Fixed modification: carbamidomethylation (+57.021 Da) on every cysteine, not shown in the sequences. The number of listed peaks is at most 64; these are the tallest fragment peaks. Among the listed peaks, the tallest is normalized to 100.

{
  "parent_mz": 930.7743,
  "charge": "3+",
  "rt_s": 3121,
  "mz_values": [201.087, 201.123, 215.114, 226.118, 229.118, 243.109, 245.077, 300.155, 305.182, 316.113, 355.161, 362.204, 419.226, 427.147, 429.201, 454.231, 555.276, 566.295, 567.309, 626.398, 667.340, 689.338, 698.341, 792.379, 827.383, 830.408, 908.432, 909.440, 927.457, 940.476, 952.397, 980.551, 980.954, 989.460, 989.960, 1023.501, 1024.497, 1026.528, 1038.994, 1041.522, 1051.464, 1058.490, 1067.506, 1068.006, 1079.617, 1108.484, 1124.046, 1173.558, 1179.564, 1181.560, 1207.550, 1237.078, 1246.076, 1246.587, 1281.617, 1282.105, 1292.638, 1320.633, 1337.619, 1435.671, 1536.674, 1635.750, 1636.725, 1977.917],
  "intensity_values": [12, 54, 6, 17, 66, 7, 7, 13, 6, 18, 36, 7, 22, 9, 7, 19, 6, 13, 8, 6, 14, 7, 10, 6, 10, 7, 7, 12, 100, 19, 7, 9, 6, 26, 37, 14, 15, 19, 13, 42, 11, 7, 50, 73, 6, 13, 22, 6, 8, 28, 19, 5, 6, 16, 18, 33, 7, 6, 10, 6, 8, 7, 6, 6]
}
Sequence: EAEDVGVYYCAHNLELPYTFGGGTK
Est. probability: 90%
Other candidates: n/a
Monoisotopic mass: 2789.2643 Da; Intensity explained: 26%
Peaks accounted for:
b2	201.087
y3	305.182
internal AED	316.113
y4	362.204
y5	419.226
b4-H2O	427.147
y6	566.295
y7	667.340
y8	830.408
y9-H2O	909.440
y9	927.457
b17++	980.954
y10-NH3	1023.501
y10-NH3 13C	1024.497
y20++	1124.046
y21++	1173.558

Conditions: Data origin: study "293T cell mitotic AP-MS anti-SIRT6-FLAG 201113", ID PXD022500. Species of origin: Homo sapiens. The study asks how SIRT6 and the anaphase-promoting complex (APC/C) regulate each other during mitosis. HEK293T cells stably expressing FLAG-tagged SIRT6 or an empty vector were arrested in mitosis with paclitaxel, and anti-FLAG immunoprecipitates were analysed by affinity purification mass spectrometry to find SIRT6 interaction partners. Sample details: strain: HEK293T; material: cells; treatment: paclitaxel (mitotic arrest); time: mitosis; medium: DMEM with 10% fetal bovine serum; extract: anti-FLAG immunoprecipitation, in-gel digest. The protease here was trypsin. The peptide ions were fragmented by HCD; the mass spectrometer was Q Exactive HF.